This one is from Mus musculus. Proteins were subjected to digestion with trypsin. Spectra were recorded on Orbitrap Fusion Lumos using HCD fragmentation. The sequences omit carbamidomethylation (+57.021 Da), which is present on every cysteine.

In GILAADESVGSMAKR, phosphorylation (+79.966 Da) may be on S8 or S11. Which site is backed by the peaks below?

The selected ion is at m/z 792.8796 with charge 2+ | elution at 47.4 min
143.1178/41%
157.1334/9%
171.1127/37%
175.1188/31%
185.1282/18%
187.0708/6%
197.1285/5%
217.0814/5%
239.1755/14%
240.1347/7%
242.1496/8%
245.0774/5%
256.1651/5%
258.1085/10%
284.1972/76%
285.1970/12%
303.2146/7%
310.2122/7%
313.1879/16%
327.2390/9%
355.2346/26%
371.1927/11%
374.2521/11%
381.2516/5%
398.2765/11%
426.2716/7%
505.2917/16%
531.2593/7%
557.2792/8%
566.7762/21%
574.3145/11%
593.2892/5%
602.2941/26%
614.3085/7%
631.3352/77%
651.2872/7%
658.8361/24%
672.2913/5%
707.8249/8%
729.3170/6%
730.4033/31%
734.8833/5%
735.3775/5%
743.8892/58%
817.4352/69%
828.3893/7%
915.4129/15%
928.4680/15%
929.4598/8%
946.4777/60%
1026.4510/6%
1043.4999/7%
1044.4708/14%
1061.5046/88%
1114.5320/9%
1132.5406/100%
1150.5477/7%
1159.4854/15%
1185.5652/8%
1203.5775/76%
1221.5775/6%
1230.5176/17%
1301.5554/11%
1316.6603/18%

The site is S11, that is, GILAADESVGS[Phospho]MAKR. The signal assigned to y5 at 672.2913, y6 at 729.3170 and y7 at 828.3893 is compatible with S11 and not with S8.

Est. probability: 0.99
Assignments: y1 +R (175.12), y2 +K (303.21), y3 +A (374.25), y4 +M (505.29), y5 +S[Phospho] (672.29), y6 +G (729.32), y7 +V (828.39), y8 +S (915.41), y10 +DE (1159.49), y11 +A (1230.52), y12 +A (1301.56), y12++ (651.29), y13++ +L (707.82), b2 +GI (171.11), b3 +L (284.20), b4 +A (355.23), b5 +A (426.27), y5-H3PO4 (574.31), y6-H3PO4 (631.34), y7-H3PO4 (730.40), y8-H3PO4 (817.44), y9-H3PO4 (946.48), y9-H2O (1026.45), y10-H3PO4 (1061.50), y10-H3PO4++ (531.26), y11-H3PO4 (1132.54), y11-H3PO4++ (566.78), y12-H3PO4 (1203.58), y12-H3PO4++ (602.29), y13-H3PO4 (1316.66), y13-H3PO4++ (658.84), a2 (143.12), a4 (327.24), a5 (398.28), precursor-H3PO4++ (743.89), int(LA-CO) (157.13), int(LA) (185.13), int(AD) (187.07), int(ES) (217.08), int(DE) (245.08), int(LAA) (256.17), int(AAD) (258.11), int(LAAD) (371.19)